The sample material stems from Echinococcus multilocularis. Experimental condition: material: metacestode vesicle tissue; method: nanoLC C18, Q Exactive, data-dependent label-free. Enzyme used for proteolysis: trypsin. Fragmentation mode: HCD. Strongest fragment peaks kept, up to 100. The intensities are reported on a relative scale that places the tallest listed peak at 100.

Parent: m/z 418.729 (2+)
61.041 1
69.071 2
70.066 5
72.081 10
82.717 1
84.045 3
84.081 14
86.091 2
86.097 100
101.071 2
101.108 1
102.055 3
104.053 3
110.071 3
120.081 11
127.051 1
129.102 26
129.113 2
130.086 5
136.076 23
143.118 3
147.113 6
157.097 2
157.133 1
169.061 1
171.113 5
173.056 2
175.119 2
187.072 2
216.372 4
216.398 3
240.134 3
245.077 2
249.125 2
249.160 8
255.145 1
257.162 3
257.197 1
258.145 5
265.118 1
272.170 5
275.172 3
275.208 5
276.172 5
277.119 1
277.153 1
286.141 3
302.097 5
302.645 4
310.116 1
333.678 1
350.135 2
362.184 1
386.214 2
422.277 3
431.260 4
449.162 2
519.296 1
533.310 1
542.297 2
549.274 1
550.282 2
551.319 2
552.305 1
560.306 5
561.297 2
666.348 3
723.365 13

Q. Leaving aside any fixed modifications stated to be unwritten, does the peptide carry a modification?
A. The answer is no.

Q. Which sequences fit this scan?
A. LGDEFKK
Estimated confidence: very strong

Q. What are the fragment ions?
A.
mz,ion
86.097,imm. L/I
129.102,y1-H2O
84.081,imm. K-NH3
723.365,y6
120.081,imm. F
147.113,y1
258.145,a3
276.172,int. FK
302.097,int. GDE
275.208,y2
130.086,y1-NH3
171.113,b2
143.118,a2
102.055,imm. E
422.277,y3
286.141,b3
666.348,y5
84.045,imm. E-H2O
249.125,int. EF-CO
551.319,y4
173.056,int. GD
245.077,int. DE
101.108,imm. K
533.310,y4-H2O
333.678,y5++
362.184,y6++
257.197,y2-H2O
277.119,int. EF

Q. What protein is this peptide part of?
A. UTP--glucose-1-phosphate uridylyltransferase (EmuJ_000843500, A0A068Y7S5), residues 431 to 437.